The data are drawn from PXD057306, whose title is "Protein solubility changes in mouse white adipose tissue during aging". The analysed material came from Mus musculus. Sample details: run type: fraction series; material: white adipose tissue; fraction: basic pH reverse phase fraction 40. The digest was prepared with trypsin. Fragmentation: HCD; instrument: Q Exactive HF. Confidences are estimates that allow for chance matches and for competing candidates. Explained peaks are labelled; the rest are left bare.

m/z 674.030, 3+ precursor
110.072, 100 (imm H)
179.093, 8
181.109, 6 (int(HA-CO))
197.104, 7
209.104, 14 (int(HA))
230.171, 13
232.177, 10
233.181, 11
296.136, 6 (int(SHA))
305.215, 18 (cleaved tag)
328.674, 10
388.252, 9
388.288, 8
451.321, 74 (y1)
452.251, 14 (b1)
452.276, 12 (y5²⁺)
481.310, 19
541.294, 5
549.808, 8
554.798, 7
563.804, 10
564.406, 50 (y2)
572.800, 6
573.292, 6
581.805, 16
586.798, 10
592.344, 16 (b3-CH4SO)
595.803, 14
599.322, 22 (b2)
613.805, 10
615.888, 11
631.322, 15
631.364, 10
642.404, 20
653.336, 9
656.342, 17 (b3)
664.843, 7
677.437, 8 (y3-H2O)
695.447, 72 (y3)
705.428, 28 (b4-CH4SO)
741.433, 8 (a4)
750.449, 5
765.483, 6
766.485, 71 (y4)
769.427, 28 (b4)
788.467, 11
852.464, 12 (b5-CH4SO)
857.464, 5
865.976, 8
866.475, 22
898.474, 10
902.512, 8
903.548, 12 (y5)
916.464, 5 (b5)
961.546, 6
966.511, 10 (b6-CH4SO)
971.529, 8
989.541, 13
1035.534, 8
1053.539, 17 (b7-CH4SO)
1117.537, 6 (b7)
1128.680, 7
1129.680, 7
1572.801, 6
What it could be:
1. (+304.21)-M(+15.99)FGLM(+15.99)NSHAMLK(+304.21) (99%)
Chemical formula: C76[13C]14H148N18[15N]4O23S3
Calculated mass: 2019.0601 Da
Share of listed intensity explained: 61%
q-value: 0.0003
Residues whose order the peaks leave open: N6-S7